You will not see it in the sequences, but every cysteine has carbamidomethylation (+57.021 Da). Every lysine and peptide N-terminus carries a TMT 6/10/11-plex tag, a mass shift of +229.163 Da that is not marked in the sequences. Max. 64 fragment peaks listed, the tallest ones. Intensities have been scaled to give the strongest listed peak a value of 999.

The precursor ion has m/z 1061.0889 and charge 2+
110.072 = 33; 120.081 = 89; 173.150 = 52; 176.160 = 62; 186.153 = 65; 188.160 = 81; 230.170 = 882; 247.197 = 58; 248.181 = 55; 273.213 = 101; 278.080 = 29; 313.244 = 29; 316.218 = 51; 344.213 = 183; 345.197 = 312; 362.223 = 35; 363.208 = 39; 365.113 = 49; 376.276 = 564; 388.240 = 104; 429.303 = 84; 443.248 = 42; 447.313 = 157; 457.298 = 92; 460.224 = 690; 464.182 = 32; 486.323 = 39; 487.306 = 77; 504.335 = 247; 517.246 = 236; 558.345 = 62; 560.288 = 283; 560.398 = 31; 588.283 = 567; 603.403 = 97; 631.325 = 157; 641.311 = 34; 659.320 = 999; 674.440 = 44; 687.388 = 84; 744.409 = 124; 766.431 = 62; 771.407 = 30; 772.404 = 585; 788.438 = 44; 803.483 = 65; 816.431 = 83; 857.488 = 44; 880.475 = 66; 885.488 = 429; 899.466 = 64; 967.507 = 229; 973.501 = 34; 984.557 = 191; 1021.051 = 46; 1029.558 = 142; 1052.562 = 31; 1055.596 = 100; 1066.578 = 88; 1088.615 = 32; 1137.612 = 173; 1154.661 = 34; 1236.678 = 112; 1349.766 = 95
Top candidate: DDGAAILVAVSNM(+31.99)VQK [fairly high, 90%]
Modifications: dioxidation on M13
Chemical formula: C85[13C]8H159N21[15N]2O30S
Share of listed intensity explained: 78%
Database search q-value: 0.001
Fragment ions: 230.170 whole tag, 278.080 internal-NM(+31.99), 345.197 b1+, 365.113 internal-SNM(+31.99), 376.276 y1+, 460.224 b2+, 464.182 internal-VSNM(+31.99), 486.323 y2-H2O+, 487.306 y2-NH3+, 504.335 y2+, 517.246 b3+, 560.288 a4+, 588.283 b4+, 603.403 y3+, 631.325 a5+, 641.311 b5-H2O+, 659.320 b5+, 744.409 a6+, 766.431 y4+, 772.404 b6+, 857.488 a7+, 880.475 y5+, 885.488 b7+, 967.507 y6+, 984.557 b8+, 1055.596 b9+, 1066.578 y7+, 1137.612 y8+, 1154.661 b10+, 1236.678 y9+, 1349.766 y10+

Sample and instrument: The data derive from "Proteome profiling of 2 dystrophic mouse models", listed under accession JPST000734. The sample derives from Mus musculus. Recorded for this sample: strain: C57BL/6 background; material: tibialis anterior muscle; health: mixed: healthy and Duchenne muscular dystrophy models; time: 80 weeks of age; multiplexed genotypes: wild type, mdx, mdx52 (3 mice each); fraction: IEF fraction 19. Protein digestion was performed with trypsin. How were the spectra acquired? On Q Exactive, using HCD.